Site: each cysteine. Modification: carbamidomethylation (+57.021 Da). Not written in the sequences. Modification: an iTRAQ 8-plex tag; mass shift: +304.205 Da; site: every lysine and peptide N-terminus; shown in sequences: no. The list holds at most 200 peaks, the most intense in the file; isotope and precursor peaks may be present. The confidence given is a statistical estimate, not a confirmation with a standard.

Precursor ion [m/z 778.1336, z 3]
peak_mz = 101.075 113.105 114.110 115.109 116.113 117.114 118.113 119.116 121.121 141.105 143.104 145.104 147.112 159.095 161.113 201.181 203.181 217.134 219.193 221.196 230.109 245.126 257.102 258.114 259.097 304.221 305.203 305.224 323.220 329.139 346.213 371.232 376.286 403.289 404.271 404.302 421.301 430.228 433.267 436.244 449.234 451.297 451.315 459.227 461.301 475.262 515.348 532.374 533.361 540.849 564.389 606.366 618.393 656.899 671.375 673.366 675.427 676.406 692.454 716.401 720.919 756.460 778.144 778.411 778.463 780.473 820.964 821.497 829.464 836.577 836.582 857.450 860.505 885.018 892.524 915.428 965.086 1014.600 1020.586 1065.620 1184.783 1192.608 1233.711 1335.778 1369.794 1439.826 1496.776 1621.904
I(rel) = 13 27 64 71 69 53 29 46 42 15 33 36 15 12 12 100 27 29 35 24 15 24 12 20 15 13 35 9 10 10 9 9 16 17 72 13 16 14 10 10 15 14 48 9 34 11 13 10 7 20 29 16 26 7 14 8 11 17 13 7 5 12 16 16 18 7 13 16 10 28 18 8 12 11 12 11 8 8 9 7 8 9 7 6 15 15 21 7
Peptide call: VKPFMTGAAEQIK
Confidence: 99%
Chemical formula: C85[13C]21H178N25[15N]3O27S | Calculated monoisotopic mass: 2331.3753 Da | Backbone bonds with an ion: 11 of 12 | Observed mass: 2331.379 Da | Order not fixed by the main ion series: P3-F4
Fragment annotation:
b1: 404.271
reporter: 115.109
reporter: 116.113
reporter: 114.110
reporter: 117.114
y1: 451.315
reporter: 119.116
reporter: 121.121
reporter: 118.113
y2: 564.389
reporter: 113.105
y11: 1496.776
b4++: 540.849
b2: 836.582
b7-H2O++: 676.406
a1: 376.286
b5++: 606.366
y4: 821.497
b7: 1369.794
y3: 692.454
b10++: 820.964
y5: 892.524
y3-NH3: 675.427
y7: 1020.586
b6++: 656.899
b8++: 720.919

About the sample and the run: The sample material stems from Rattus norvegicus. The sample: strain: Sprague-Dawley; material: whole brain tissue; time: 24 h after surgery; mixed groups: cecal ligation and puncture sepsis and sham surgery. Digestion: trypsin. Recorded on TripleTOF 5600.